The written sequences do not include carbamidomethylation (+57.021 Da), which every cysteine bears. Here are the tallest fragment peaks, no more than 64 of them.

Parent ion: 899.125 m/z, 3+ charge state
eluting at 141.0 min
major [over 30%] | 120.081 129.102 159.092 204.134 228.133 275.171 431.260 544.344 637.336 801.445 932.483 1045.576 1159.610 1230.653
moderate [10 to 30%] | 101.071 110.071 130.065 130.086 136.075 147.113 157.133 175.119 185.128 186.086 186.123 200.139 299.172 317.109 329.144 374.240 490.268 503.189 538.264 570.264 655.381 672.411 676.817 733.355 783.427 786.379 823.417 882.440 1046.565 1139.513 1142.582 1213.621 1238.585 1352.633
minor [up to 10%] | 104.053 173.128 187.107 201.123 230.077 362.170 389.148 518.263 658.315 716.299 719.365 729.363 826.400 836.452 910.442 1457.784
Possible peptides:
  FKFDVWSNDVNLANLMEQLGVAGK (99%)
Molecular formula: C122H187N31O36S
Theoretical neutral mass: 2694.3476 Da
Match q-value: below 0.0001
Organism: Mus musculus
Neutral mass: 2694.353 Da
Assigned peaks:
immonium Q: 101.071
immonium M: 104.053
immonium F: 120.081
y1-H2O: 129.102
y1-NH3: 130.086
y1: 147.113
int(LA-CO): 157.133
immonium W: 159.092
int(LA): 185.128
int(AN): 186.086
y2-H2O: 186.123
y2-NH3: 187.107
int(NL-CO): 200.139
y2: 204.134
int(NL): 228.133
int(ND): 230.077
y3: 275.171
int(NLA): 299.172
int(SND): 317.109
int(NDV): 329.144
int(FDV): 362.170
y4: 374.240
int(MEQ): 389.148
y5: 431.260
int(KFDV): 490.268
int(WSND): 503.189
b4: 538.264
y6: 544.344
b9²⁺: 570.264
b5: 637.336
y7-NH3: 655.381
y7: 672.411
b11²⁺: 676.817
b12²⁺: 733.355
y8-H2O: 783.427
y8: 801.445
b6: 823.417
y16²⁺: 836.452
b15²⁺: 882.440
b7: 910.442
y9: 932.483
y10: 1045.576
b9: 1139.513
y11-NH3: 1142.582
y11: 1159.610
y12-NH3: 1213.621
y12: 1230.653
b10: 1238.585
b11: 1352.633
y14: 1457.784

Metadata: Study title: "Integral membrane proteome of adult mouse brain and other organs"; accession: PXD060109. Source organism: Mus musculus. Experimental condition: genotype: wild type; material: forebrain; extract: integral membrane fraction (carbonate-extracted); time: adult. Digested with trypsin.